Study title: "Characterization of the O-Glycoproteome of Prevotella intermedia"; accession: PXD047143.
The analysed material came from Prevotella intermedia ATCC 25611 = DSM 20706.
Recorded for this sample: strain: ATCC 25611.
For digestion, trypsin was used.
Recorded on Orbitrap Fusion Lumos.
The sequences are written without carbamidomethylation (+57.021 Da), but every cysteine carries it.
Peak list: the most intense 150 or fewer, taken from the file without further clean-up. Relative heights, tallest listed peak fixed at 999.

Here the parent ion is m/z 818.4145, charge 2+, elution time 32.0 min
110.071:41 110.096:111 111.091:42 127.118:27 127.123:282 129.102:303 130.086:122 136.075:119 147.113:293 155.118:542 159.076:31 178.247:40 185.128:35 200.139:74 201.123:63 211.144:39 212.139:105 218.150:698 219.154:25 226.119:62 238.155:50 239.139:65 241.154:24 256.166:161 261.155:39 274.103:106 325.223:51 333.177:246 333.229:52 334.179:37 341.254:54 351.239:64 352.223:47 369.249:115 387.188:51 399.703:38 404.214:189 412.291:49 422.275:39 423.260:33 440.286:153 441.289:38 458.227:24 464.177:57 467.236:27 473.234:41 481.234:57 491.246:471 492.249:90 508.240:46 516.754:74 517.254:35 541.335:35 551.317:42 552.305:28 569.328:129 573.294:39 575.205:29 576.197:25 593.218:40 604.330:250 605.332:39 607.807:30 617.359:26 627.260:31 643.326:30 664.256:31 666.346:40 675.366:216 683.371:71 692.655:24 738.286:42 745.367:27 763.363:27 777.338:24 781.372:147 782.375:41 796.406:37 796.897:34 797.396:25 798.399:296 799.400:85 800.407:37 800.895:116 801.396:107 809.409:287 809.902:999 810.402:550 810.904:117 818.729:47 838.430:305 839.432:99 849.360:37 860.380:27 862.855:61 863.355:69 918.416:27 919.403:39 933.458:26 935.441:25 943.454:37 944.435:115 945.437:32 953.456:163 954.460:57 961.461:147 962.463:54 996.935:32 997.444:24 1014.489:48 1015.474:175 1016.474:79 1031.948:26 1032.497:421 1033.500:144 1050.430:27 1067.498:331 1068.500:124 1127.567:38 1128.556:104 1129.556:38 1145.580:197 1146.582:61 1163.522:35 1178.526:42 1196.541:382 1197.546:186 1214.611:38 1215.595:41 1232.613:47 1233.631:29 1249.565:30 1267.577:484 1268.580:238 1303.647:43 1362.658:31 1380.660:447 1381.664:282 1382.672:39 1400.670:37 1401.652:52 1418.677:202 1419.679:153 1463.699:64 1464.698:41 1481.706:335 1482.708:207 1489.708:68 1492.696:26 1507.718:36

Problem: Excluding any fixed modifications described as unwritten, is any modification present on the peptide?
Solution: Yes. Present: an acetaldehyde adduct on the N-terminus.

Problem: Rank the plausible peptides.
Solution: (+26.02)-KTLAENDYALSADAK - 90%

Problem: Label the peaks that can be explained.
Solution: a1 127.123, y1-H2O 129.102, y1-NH3 130.086, Imm-Y 136.075, y1 147.113, b1 155.118, internal-SA 159.076, internal-LA 185.128, y2-H2O 200.139, y2-NH3 201.123, y2 218.150, y2 iso1 219.154, b2-H2O 238.155, b2-NH3 239.139, b2 256.166, internal-SAD 274.103, y3 333.177, y3 iso1 334.179, a3 341.254, b3-H2O 351.239, b3-NH3 352.223, b3 369.249, y4-NH3 387.188, b7^2+ 399.703, y4 404.214, a4 412.291, b4-H2O 422.275, b4-NH3 423.260, b4 440.286, b4 iso1 441.289, internal-NDYA 464.177, y5-H2O 473.234, b8^2+ 481.234, y5 491.246, y5 iso1 492.249, b9-NH3^2+ 508.240, b9^2+ 516.754, b9^2+ iso1 517.254, a5 541.335, b5-H2O 551.317, b5-NH3 552.305, b5 569.328, b10^2+ 573.294, y6 604.330, y6 iso1 605.332, b11-H2O^2+ 607.807, b12-H2O^2+ 643.326, b6-NH3 666.346, y7 675.366, b6 683.371, b14^2+ 745.367, b7-NH3 781.372, b7-NH3 iso1 782.375, b7 798.399, b7 iso1 799.400, b7 iso2 800.407, p-H2O^2+ 809.409, p-NH3^2+ 809.902, p-NH3^2+ iso1 810.402, p-NH3^2+ iso2 810.904, y8 838.430, y8 iso1 839.432, y9-H2O 935.441, b8-H2O 943.454, b8-NH3 944.435, b8-NH3 iso1 945.437, y9 953.456, y9 iso1 954.460, b8 961.461, b8 iso1 962.463, b9-H2O 1014.489, b9-NH3 1015.474, b9-NH3 iso1 1016.474, b9 1032.497, b9 iso1 1033.500, y10 1067.498, y10 iso1 1068.500, b10-H2O 1127.567, b10-NH3 1128.556, b10-NH3 iso1 1129.556, b10 1145.580, b10 iso1 1146.582, y11-H2O 1178.526, y11 1196.541, y11 iso1 1197.546, b11-H2O 1214.611, b11-NH3 1215.595, b11 1232.613, y12-H2O 1249.565, y12 1267.577, y12 iso1 1268.580, b12 1303.647, y13-H2O 1362.658, y13 1380.660, y13 iso1 1381.664, y13 iso2 1382.672, b13-H2O 1400.670, b13-NH3 1401.652, b13 1418.677, b13 iso1 1419.679, y14-H2O 1463.699, y14-H2O iso1 1464.698, y14 1481.706, y14 iso1 1482.708, b14 1489.708

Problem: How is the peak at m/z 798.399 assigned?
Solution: The peak at m/z 798.399 comes from b7, that is, the first 7 residues (KTLAEND), charge 1+.